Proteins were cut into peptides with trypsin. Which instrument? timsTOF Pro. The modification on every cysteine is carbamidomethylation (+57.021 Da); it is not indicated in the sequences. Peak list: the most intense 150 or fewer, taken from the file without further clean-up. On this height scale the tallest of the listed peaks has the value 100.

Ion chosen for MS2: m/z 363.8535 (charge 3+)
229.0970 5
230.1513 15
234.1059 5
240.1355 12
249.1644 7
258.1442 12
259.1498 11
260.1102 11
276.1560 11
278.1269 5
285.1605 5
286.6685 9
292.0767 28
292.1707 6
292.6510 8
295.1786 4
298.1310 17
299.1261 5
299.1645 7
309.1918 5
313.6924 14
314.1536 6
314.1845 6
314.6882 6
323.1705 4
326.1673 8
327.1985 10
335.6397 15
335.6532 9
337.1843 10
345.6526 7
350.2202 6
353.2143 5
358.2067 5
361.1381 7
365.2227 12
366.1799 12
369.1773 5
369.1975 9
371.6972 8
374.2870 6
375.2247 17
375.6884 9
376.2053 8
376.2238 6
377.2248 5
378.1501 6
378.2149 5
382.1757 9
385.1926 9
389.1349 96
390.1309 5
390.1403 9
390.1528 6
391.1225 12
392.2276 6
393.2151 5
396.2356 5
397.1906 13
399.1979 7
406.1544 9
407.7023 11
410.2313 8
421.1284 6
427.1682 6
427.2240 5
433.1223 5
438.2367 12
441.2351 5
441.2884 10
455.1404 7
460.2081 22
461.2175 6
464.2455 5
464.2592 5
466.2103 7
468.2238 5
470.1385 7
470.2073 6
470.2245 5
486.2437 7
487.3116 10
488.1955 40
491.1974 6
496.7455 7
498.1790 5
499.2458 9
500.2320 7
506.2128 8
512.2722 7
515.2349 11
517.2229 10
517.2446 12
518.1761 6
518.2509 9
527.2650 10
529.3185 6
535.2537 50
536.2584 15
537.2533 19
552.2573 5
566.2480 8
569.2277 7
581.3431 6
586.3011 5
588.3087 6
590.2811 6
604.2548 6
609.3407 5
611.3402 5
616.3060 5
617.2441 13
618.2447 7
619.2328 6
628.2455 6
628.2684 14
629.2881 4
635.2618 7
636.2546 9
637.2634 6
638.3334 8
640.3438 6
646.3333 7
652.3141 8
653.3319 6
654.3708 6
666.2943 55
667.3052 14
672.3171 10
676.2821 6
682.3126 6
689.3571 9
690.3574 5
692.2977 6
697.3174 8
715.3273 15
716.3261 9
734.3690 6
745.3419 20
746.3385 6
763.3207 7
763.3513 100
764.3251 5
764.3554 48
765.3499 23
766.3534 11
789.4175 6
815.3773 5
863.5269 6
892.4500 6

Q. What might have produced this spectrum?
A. PTKPMCVEK 99%

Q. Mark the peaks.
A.
258.1442  y2-18
276.1560  y2
309.1918  b3-18
327.1985  b3
375.2247  y3
382.1757  y6(2+)
407.7023  b7(2+)
496.7455  y8(2+)
517.2229  internal-KPMC
517.2446  y4-18
518.2509  y4-18+i
535.2537  y4
536.2584  y4+i
617.2441  internal-PMCVE
618.2447  internal-PMCVE+i
666.2943  y5
697.3174  b6-18
715.3273  b6
716.3261  b6+i
745.3419  y6-18
746.3385  y6-18+i
763.3513  y6
764.3554  y6+i

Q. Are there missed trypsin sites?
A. Missed cleavages: none.

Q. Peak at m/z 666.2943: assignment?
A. m/z 666.2943 is identified as y5, representing the last 5 residues (MCVEK), charge 1+.

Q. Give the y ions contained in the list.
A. y2, y3, y4, y5, y6 and y8.

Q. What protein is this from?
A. Elongation factor 1-alpha (XAT740_LOCUS35187, A0A815M7T0, Adineta ricciae), residues 164 to 172 (other genes whose proteins hold it: 13).